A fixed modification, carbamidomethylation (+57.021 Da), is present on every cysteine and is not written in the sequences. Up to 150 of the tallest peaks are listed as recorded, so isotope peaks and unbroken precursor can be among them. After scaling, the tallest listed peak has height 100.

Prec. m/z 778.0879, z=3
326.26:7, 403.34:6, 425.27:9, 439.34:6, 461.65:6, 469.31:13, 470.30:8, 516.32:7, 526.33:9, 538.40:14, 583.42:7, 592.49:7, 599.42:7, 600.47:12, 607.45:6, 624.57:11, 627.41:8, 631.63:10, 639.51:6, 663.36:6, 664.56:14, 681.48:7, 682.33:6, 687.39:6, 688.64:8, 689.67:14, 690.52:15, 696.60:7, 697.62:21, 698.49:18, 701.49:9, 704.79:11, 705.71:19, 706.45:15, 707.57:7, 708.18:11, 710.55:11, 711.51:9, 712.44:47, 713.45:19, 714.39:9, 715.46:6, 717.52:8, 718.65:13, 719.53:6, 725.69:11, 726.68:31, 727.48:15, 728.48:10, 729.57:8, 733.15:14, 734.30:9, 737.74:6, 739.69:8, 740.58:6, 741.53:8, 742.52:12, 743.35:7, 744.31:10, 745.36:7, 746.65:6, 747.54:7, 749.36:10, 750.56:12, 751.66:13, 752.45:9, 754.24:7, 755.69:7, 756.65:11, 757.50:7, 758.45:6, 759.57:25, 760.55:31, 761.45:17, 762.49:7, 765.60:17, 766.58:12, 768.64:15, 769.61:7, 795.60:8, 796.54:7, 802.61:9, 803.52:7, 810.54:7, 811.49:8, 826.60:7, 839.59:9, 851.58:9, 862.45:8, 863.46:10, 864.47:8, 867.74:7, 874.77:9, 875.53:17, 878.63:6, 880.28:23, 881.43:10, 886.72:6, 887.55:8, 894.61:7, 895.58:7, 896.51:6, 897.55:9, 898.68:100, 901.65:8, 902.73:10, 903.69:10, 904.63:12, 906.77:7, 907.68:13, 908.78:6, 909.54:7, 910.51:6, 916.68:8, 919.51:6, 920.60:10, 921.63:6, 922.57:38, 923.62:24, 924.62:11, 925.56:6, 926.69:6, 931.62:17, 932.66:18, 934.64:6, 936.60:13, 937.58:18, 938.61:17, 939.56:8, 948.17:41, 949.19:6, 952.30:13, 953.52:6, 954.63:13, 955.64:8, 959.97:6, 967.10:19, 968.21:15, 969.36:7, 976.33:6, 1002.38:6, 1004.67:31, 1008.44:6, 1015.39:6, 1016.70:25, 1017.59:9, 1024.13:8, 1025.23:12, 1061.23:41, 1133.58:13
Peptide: AVINAGPGSLGPVNM[Dioxidation]PIPVIIDR
Estimated probability: 0.40
Neutral mass: 2331.242 Da
Fragment assignments: 712.44 [y6] | 922.57 [y8] | 726.68 [y13++] | 923.62 [y8 M+1] | 713.45 [y6 M+1] | 937.58 [b11] | 932.66 [y18++] | 469.31 [b5 or b11++] | 1133.58 [b13] | 1025.23 [y20++] | 624.57 [b14++] | 749.36 [b9-H2O] | 526.33 [b6] | 516.32 [y4] | 403.34 [y3]

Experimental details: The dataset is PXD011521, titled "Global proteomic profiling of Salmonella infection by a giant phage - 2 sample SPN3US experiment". Digestion of the proteins employed trypsin. Instrument for these spectra: LTQ Orbitrap Velos. Fragment m/z values are accurate only to about 0.5.